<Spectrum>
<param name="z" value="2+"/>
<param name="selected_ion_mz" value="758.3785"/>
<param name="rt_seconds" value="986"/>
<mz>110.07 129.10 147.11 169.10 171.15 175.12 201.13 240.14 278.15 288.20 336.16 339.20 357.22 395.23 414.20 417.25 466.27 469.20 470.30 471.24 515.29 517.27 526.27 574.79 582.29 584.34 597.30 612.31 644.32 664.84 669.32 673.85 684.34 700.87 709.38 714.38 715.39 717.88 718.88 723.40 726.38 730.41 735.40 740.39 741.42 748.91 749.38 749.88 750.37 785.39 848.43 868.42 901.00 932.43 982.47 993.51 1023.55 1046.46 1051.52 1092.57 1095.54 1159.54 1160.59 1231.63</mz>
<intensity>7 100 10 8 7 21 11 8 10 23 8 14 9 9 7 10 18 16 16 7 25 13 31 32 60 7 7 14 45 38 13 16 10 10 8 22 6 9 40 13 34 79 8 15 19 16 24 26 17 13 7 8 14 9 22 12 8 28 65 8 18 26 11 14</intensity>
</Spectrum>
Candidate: DLKLNM(+15.99)TSGTYTR
Conf.: 0.99
Runners-up: none in contention
Modifications: oxidation on M6
Mass error: +1.7 ppm
Explained intensity: 29%
Bonds covered: 9 of 12
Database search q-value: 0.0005
Protein's organism: Methanococcus maripaludis
Observed mass: 1514.742 Da
Peaks accounted for:
y1	175.12
a2	201.13
b3-H2O	339.20
b3	357.22
b4	470.30
b5	584.34
y5	597.30
y11^2+	644.32
y6	684.34
y12^2+	700.87
parent-CH4SO^2+	726.38
parent-H2O^2+	749.38
parent-NH3^2+	749.88
y7	785.39
y8-CH4SO	868.42
y8	932.43
y9-CH4SO	982.47
y9	1046.46
y10-CH4SO	1095.54
y10	1159.54

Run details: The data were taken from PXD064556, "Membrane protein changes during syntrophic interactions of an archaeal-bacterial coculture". Species in the dataset: Nitratidesulfovibrio vulgaris str. Hildenborough and Methanococcus maripaludis S2. Experimental condition: treatment: monoculture; material: whole cells; medium: CCMA medium, anaerobic, 37 °C; time: stationary phase. Enzyme: trypsin. The fragmentation method was HCD, and the measurements were made on Orbitrap Exploris 480.